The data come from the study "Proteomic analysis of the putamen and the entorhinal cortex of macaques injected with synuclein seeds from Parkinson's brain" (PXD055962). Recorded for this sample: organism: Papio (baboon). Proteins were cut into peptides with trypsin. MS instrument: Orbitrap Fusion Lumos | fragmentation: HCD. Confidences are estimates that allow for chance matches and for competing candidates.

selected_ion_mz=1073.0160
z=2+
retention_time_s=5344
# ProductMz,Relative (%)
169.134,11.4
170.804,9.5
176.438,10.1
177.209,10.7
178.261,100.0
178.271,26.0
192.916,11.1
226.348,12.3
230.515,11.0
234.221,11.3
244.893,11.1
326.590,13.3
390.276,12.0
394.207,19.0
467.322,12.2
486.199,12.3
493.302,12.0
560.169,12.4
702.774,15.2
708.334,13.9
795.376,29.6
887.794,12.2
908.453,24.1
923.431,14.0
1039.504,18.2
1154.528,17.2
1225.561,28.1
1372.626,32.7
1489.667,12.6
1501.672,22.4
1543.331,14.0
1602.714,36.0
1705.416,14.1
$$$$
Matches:
1. AGTLSITEFADMLSGNASGFR (0.90)
Modified residues: none
Theoretical neutral mass: 2144.0208 Da
Share of listed intensity explained: 36%
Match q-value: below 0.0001
Protein match: Plectin (PLEC, A0A8I5N612)
Position in protein: 4343-4363
Residues whose order the peaks leave open: A1-I6, G15-R21
Matched peaks: 1602.714 [y15], 1372.626 [y13], 795.376 [y8], 1225.561 [y12], 908.453 [y9], 1501.672 [y14], 1039.504 [y10], 1154.528 [y11], 708.334 [y7]